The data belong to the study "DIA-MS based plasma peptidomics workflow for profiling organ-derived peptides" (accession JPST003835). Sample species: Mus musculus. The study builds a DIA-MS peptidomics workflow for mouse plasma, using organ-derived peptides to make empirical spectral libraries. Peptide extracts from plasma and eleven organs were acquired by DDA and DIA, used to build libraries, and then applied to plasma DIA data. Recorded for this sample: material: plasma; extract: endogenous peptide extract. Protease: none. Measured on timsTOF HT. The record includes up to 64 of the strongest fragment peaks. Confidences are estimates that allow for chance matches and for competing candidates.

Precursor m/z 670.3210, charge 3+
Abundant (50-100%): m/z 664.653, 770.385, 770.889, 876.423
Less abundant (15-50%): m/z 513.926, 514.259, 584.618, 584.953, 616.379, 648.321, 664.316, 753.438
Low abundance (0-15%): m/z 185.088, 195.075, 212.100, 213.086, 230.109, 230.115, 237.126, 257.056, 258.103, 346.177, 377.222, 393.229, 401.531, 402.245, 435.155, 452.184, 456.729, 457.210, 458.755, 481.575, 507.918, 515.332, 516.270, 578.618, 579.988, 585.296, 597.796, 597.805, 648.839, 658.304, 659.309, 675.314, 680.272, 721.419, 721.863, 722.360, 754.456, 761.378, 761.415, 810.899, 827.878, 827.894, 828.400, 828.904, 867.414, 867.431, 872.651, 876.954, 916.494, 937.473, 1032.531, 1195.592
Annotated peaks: 213.086 (internal PD); 230.115 (a2); 258.103 (b2); 346.177 (internal PFT); 377.222 (y7++); 402.245 (y4); 452.184 (b4-H2O); 457.210 (internal PDPF); 458.755 (y8++); 515.332 (y5); 516.270 (y9++); 584.618 (y15+++); 584.953 (y15+++ 13C); 597.796 (y10++); 616.379 (y6); 648.321 (y11++); 664.316 (p-H2O+++); 664.653 (p-NH3+++); 721.863 (y12++); 722.360 (y12++ 13C); 753.438 (y7); 761.378 (y13-H2O++); 770.385 (y13++); 770.889 (y13++ 13C); 827.894 (y14++); 828.400 (y14++ 13C); 828.904 (y14++ 13C2); 867.414 (y15-H2O++); 876.423 (y15++); 916.494 (y8)
Putative peptide: QEPDPFTYDYHTLRIGG
Estimated confidence: 99%
Runners-up: none close
Modified residues: none
Elemental formula: C91H129N23O29
Theoretical neutral mass: 2007.9327 Da
Precursor mass error: +4.2 ppm
Explained intensity: 75%
Protein match: Phospholemman (Fxyd1, Q9Z239)
Measured neutral mass: 2007.941 Da
Order not shown by the fragments: Q1-E2, R14-G17